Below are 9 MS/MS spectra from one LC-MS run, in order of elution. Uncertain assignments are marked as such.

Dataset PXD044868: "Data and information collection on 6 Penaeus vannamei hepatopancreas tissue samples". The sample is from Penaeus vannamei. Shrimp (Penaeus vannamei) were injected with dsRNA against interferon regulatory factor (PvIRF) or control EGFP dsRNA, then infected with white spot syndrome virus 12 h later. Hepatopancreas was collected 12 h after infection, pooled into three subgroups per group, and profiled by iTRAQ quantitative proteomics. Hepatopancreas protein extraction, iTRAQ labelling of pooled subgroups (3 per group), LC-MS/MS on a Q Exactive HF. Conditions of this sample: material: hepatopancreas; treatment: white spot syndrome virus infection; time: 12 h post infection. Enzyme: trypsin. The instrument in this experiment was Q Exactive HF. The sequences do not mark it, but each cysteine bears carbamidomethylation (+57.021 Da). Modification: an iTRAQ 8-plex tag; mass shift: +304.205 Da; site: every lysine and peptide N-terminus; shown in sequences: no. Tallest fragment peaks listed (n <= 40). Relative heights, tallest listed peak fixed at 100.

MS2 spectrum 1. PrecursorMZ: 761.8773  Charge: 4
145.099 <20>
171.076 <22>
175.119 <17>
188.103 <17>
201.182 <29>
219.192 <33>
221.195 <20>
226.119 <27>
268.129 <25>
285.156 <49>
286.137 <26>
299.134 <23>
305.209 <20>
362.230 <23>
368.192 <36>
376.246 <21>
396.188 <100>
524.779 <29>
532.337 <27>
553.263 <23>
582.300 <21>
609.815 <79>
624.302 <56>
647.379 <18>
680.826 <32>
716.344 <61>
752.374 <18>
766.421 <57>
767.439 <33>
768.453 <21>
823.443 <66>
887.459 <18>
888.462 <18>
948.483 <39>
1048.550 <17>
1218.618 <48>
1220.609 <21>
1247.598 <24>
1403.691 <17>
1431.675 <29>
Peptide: RGEP[Oxidation]GMP[Oxidation]GEP[Oxidation]APP[Oxidation]GQP[Oxidation]GPQGPP[Oxidation]GVAGPR [0.35]
Peak annotations:
145.099 <20> (?)
171.076 <22> (internal P[Oxidation]G)
175.119 <17> (y1+)
188.103 <17> (?)
201.182 <29> (?)
219.192 <33> (?)
221.195 <20> (?)
226.119 <27> (internal PQ)
268.129 <25> (internal PP[Oxidation]G)
285.156 <49> (internal GVAG)
286.137 <26> (?)
299.134 <23> (internal P[Oxidation]GQ)
305.209 <20> (?)
362.230 <23> (?)
368.192 <36> (?)
376.246 <21> (?)
396.188 <100> (internal PP[Oxidation]GQ)
524.779 <29> (y11++)
532.337 <27> (?)
553.263 <23> (?)
582.300 <21> (?)
609.815 <79> (y13++)
624.302 <56> (b9++)
647.379 <18> (b3+)
680.826 <32> (b10++)
716.344 <61> (b11++)
752.374 <18> (?)
766.421 <57> (y8+)
767.439 <33> (?)
768.453 <21> (?)
823.443 <66> (y9+)
887.459 <18> (?)
888.462 <18> (?)
948.483 <39> (b6+)
1048.550 <17> (y11+)
1218.618 <48> (y13+)
1220.609 <21> (?)
1247.598 <24> (b9+)
1403.691 <17> (y15+)
1431.675 <29> (b11+)

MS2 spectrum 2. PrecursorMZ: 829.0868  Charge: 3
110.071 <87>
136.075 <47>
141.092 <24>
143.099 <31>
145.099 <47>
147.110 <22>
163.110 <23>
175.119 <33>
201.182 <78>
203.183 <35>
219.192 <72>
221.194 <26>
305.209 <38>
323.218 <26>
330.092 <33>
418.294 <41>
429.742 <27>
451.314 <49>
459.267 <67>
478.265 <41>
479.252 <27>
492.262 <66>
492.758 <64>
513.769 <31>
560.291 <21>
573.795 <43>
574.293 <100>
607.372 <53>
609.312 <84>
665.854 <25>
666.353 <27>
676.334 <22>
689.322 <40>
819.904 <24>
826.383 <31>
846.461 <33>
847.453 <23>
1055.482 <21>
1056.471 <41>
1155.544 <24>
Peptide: LEGQNHYALVTEHN[Deamidated]DLGGGR [0.99]
PTMs: deamidation on N14
Protein match: F-actin-capping protein subunit alpha (C7M84_018829, A0A3R7QCH9)
Peak annotations:
110.071 <87> (imm(H))
136.075 <47> (imm(Y))
141.092 <24> (?)
143.099 <31> (?)
145.099 <47> (?)
147.110 <22> (?)
163.110 <23> (?)
175.119 <33> (y1+)
201.182 <78> (?)
203.183 <35> (?)
219.192 <72> (?)
221.194 <26> (?)
305.209 <38> (?)
323.218 <26> (?)
330.092 <33> (?)
418.294 <41> (b1+)
429.742 <27> (?)
451.314 <49> (?)
459.267 <67> (y5+)
478.265 <41> (?)
479.252 <27> (?)
492.262 <66> (b6++)
492.758 <64> (?)
513.769 <31> (?)
560.291 <21> (?)
573.795 <43> (b7++)
574.293 <100> (y6+)
607.372 <53> (?)
609.312 <84> (b8++)
665.854 <25> (b9++)
666.353 <27> (b9++ M+1)
676.334 <22> (?)
689.322 <40> (y7+)
819.904 <24> (?)
826.383 <31> (y8+)
846.461 <33> (b5+)
847.453 <23> (?)
1055.482 <21> (?)
1056.471 <41> (y10+)
1155.544 <24> (y11+)

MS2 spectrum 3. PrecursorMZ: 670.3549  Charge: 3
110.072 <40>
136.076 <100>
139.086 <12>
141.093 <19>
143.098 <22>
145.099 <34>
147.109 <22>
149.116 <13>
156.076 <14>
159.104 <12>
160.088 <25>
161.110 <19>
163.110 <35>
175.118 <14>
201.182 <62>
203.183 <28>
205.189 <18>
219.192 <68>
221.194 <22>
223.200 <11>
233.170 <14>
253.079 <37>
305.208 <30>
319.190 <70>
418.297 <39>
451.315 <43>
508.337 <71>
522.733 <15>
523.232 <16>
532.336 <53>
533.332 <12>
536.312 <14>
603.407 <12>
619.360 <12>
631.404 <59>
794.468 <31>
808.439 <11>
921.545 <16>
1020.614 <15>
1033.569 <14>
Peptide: INVYYN[Deamidated]EGN[Deamidated]QGK [0.55]; INVYYNEGNQ[Deamidated]GK via the M+1 peak [0.20]; INVYYN[Deamidated]EGNQ[Deamidated]GK [0.15]; INVYYN[Deamidated]EGNQGK via the M+1 peak [0.05]
Peak annotations, assuming the first:
110.072 <40> (?)
136.076 <100> (imm(Y))
139.086 <12> (?)
141.093 <19> (?)
143.098 <22> (?)
145.099 <34> (?)
147.109 <22> (?)
149.116 <13> (?)
156.076 <14> (?)
159.104 <12> (?)
160.088 <25> (?)
161.110 <19> (?)
163.110 <35> (?)
175.118 <14> (?)
201.182 <62> (?)
203.183 <28> (?)
205.189 <18> (?)
219.192 <68> (?)
221.194 <22> (?)
223.200 <11> (?)
233.170 <14> (?)
253.079 <37> (?)
305.208 <30> (whole tag)
319.190 <70> (?)
418.297 <39> (b1+)
451.315 <43> (y1+)
508.337 <71> (y2+)
522.733 <15> (?)
523.232 <16> (?)
532.336 <53> (b2+)
533.332 <12> (?)
536.312 <14> (?)
603.407 <12> (a3+)
619.360 <12> (?)
631.404 <59> (b3+)
794.468 <31> (b4+)
808.439 <11> (y5+)
921.545 <16> (?)
1020.614 <15> (?)
1033.569 <14> (?)

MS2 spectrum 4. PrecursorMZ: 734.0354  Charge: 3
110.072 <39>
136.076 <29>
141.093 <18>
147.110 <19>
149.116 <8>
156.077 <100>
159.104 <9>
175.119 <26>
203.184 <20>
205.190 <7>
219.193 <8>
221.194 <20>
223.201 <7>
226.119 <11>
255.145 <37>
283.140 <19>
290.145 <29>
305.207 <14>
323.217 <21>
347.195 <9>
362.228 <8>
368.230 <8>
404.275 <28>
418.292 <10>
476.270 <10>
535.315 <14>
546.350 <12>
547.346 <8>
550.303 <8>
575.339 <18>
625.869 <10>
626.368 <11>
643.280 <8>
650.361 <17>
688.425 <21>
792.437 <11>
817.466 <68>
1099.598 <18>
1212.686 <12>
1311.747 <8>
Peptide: LQM[Oxidation]AQSDAN[Deamidated]QINNLYR [0.15]; LQM[Oxidation]AQSDANQ[Deamidated]INNLYR [0.05]; LQM[Oxidation]AQ[Deamidated]SDANQINNLYR [0.05]
Peak annotations, assuming the first:
110.072 <39> (?)
136.076 <29> (imm(Y))
141.093 <18> (?)
147.110 <19> (?)
149.116 <8> (?)
156.077 <100> (?)
159.104 <9> (?)
175.119 <26> (y1+)
203.184 <20> (?)
205.190 <7> (?)
219.193 <8> (?)
221.194 <20> (?)
223.201 <7> (?)
226.119 <11> (?)
255.145 <37> (?)
283.140 <19> (?)
290.145 <29> (?)
305.207 <14> (?)
323.217 <21> (?)
347.195 <9> (?)
362.228 <8> (?)
368.230 <8> (?)
404.275 <28> (?)
418.292 <10> (b1+)
476.270 <10> (?)
535.315 <14> (?)
546.350 <12> (b2+)
547.346 <8> (?)
550.303 <8> (?)
575.339 <18> (?)
625.869 <10> (?)
626.368 <11> (?)
643.280 <8> (?)
650.361 <17> (?)
688.425 <21> (?)
792.437 <11> (y6+)
817.466 <68> (?)
1099.598 <18> (?)
1212.686 <12> (?)
1311.747 <8> (?)

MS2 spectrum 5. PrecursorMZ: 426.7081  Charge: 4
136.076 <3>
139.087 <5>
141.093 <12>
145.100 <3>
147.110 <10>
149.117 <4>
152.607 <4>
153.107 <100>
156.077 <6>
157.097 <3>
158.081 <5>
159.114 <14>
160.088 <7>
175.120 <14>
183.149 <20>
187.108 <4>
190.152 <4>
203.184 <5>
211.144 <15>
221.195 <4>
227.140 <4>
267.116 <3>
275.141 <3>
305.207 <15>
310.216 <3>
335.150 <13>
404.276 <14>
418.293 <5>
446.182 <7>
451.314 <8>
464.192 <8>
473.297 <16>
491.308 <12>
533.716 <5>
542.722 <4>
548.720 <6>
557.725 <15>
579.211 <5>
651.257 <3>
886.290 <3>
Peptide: VSVPIVSDDECR with an aluminium ion in place of three protons (+23.958 Da) (unlocalised) [0.90]
Peak annotations:
136.076 <3> (?)
139.087 <5> (?)
141.093 <12> (?)
145.100 <3> (?)
147.110 <10> (?)
149.117 <4> (?)
152.607 <4> (?)
153.107 <100> (?)
156.077 <6> (?)
157.097 <3> (?)
158.081 <5> (?)
159.114 <14> (?)
160.088 <7> (?)
175.120 <14> (y1+)
183.149 <20> (?)
187.108 <4> (?)
190.152 <4> (?)
203.184 <5> (?)
211.144 <15> (?)
221.195 <4> (?)
227.140 <4> (?)
267.116 <3> (?)
275.141 <3> (?)
305.207 <15> (?)
310.216 <3> (?)
335.150 <13> (y2+)
404.276 <14> (b1+)
418.293 <5> (?)
446.182 <7> (y3-H2O+)
451.314 <8> (?)
464.192 <8> (y3+)
473.297 <16> (b2-H2O+)
491.308 <12> (b2+)
533.716 <5> (?)
542.722 <4> (?)
548.720 <6> (y9-H2O++)
557.725 <15> (y9++)
579.211 <5> (y4+)
651.257 <3> (internal PIVSD[Cation:Al]D)
886.290 <3> (y7-H2O+)

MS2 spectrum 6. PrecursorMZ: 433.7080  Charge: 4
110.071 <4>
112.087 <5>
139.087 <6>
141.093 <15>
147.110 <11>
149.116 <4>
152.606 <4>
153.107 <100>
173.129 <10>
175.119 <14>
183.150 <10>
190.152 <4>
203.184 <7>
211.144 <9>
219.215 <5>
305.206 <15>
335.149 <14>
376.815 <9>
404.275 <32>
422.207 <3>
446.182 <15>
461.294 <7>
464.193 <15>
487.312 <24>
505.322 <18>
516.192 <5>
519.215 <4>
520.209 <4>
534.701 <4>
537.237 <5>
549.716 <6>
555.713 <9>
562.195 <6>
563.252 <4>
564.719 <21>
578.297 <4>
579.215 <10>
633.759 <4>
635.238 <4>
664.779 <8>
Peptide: VTVPIVSDDECR and a calcium ion in place of two protons (+37.947 Da), position not fixed by the fragments [0.90]
Peak annotations:
110.071 <4> (?)
112.087 <5> (imm(R-NH3))
139.087 <6> (?)
141.093 <15> (?)
147.110 <11> (?)
149.116 <4> (?)
152.606 <4> (?)
153.107 <100> (?)
173.129 <10> (?)
175.119 <14> (y1+)
183.150 <10> (internal PI-CO)
190.152 <4> (?)
203.184 <7> (?)
211.144 <9> (internal PI)
219.215 <5> (?)
305.206 <15> (?)
335.149 <14> (y2+)
376.815 <9> (?)
404.275 <32> (b1+)
422.207 <3> (?)
446.182 <15> (y3-H2O+)
461.294 <7> (?)
464.193 <15> (y3+)
487.312 <24> (b2-H2O+)
505.322 <18> (b2+)
516.192 <5> (y8++)
519.215 <4> (?)
520.209 <4> (?)
534.701 <4> (?)
537.237 <5> (?)
549.716 <6> (?)
555.713 <9> (y9-H2O++)
562.195 <6> (y4-NH3+)
563.252 <4> (?)
564.719 <21> (y9++)
578.297 <4> (?)
579.215 <10> (y4+)
633.759 <4> (?)
635.238 <4> (?)
664.779 <8> (y11++)

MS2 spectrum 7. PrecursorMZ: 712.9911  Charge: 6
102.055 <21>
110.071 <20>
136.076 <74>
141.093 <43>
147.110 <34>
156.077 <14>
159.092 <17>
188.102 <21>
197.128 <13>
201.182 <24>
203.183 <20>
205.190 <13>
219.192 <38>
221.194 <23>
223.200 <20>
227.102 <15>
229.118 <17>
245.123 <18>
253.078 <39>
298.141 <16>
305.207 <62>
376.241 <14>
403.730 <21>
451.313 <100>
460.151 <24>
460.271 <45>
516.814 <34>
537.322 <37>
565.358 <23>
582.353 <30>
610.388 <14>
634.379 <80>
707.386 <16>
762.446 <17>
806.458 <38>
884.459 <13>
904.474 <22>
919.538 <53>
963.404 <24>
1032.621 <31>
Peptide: N[Deamidated]WGHHWNEN[Deamidated]GASDNPCSDIYAGPEAFSEIEMK [0.20]; NWGHHWN[Deamidated]EN[Deamidated]GASDNPCSDIYAGPEAFSEIEMK [0.15]; NWGHHWNEN[Deamidated]GASDN[Deamidated]PCSDIYAGPEAFSEIEMK [0.10]
Peak annotations, assuming the first:
102.055 <21> (imm(E))
110.071 <20> (imm(H))
136.076 <74> (imm(Y))
141.093 <43> (?)
147.110 <34> (?)
156.077 <14> (?)
159.092 <17> (imm(W))
188.102 <21> (?)
197.128 <13> (?)
201.182 <24> (?)
203.183 <20> (?)
205.190 <13> (?)
219.192 <38> (?)
221.194 <23> (?)
223.200 <20> (?)
227.102 <15> (?)
229.118 <17> (?)
245.123 <18> (?)
253.078 <39> (?)
298.141 <16> (internal PEA)
305.207 <62> (?)
376.241 <14> (?)
403.730 <21> (?)
451.313 <100> (y1+)
460.151 <24> (internal PCSD)
460.271 <45> (?)
516.814 <34> (?)
537.322 <37> (?)
565.358 <23> (?)
582.353 <30> (y2+)
610.388 <14> (?)
634.379 <80> (?)
707.386 <16> (?)
762.446 <17> (?)
806.458 <38> (?)
884.459 <13> (?)
904.474 <22> (?)
919.538 <53> (?)
963.404 <24> (b14++)
1032.621 <31> (?)

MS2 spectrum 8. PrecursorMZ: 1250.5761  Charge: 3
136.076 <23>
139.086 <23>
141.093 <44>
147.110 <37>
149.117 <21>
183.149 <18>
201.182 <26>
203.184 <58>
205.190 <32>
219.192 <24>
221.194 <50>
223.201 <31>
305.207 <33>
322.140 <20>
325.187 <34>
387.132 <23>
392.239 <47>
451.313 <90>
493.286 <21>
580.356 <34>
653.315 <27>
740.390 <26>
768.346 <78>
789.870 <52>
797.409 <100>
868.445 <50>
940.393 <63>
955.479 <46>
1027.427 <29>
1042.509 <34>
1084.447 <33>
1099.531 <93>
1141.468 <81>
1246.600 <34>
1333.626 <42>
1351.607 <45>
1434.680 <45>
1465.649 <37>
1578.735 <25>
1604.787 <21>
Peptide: STCN[Deamidated]GDSGGPLNLN[Deamidated]GMTYGITSFGSSAGCEK [0.80]; STCN[Deamidated]GDSGGPLNLNGMTYGITSFGSSAGCEK via the M+1 peak [0.15]
Peak annotations, assuming the first:
136.076 <23> (imm(Y))
139.086 <23> (?)
141.093 <44> (?)
147.110 <37> (?)
149.117 <21> (?)
183.149 <18> (?)
201.182 <26> (?)
203.184 <58> (?)
205.190 <32> (?)
219.192 <24> (?)
221.194 <50> (?)
223.201 <31> (?)
305.207 <33> (?)
322.140 <20> (internal TYG)
325.187 <34> (internal PLN)
387.132 <23> (?)
392.239 <47> (b1+)
451.313 <90> (y1+)
493.286 <21> (b2+)
580.356 <34> (y2+)
653.315 <27> (b3+)
740.390 <26> (y3+)
768.346 <78> (b4+)
789.870 <52> (?)
797.409 <100> (y4+)
868.445 <50> (y5+)
940.393 <63> (b6+)
955.479 <46> (y6+)
1027.427 <29> (b7+)
1042.509 <34> (y7+)
1084.447 <33> (b8+)
1099.531 <93> (y8+)
1141.468 <81> (b9+)
1246.600 <34> (y9+)
1333.626 <42> (y10+)
1351.607 <45> (b11+)
1434.680 <45> (y11+)
1465.649 <37> (b12+)
1578.735 <25> (b13+)
1604.787 <21> (y13+)

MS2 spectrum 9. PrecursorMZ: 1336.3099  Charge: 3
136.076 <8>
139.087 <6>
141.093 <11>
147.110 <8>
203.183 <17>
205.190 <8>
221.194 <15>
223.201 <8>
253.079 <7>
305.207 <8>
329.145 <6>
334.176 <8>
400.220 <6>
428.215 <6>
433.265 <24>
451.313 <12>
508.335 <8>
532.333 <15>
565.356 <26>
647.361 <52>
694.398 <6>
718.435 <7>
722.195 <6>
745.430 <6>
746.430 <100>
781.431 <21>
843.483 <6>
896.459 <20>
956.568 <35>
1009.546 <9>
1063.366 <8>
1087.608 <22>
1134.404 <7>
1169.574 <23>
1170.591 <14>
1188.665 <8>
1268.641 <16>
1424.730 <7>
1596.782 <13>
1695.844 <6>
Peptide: QVDVPIMTNDDCDAVYGIVGN[Deamidated]GVVCIDSEGGK via the M+1 peak [0.45]; QVDVPIMTN[Deamidated]DDCDAVYGIVGN[Deamidated]GVVCIDSEGGK [0.35]
Peak annotations, assuming the first:
136.076 <8> (imm(Y))
139.087 <6> (?)
141.093 <11> (?)
147.110 <8> (?)
203.183 <17> (?)
205.190 <8> (?)
221.194 <15> (?)
223.201 <8> (?)
253.079 <7> (?)
305.207 <8> (?)
329.145 <6> (internal VGN[Deamidated]G)
334.176 <8> (internal AVY)
400.220 <6> (?)
428.215 <6> (?)
433.265 <24> (b1+)
451.313 <12> (y1+)
508.335 <8> (y2+)
532.333 <15> (b2+)
565.356 <26> (y3+)
647.361 <52> (b3+)
694.398 <6> (y4+)
718.435 <7> (a4+)
722.195 <6> (?)
745.430 <6> (?)
746.430 <100> (b4+)
781.431 <21> (y5+)
843.483 <6> (b5+)
896.459 <20> (y6+)
956.568 <35> (b6+)
1009.546 <9> (y7+)
1063.366 <8> (?)
1087.608 <22> (b7+)
1134.404 <7> (?)
1169.574 <23> (y8+)
1170.591 <14> (?)
1188.665 <8> (b8+)
1268.641 <16> (y9+)
1424.730 <7> (y11+)
1596.782 <13> (y13+)
1695.844 <6> (y14+)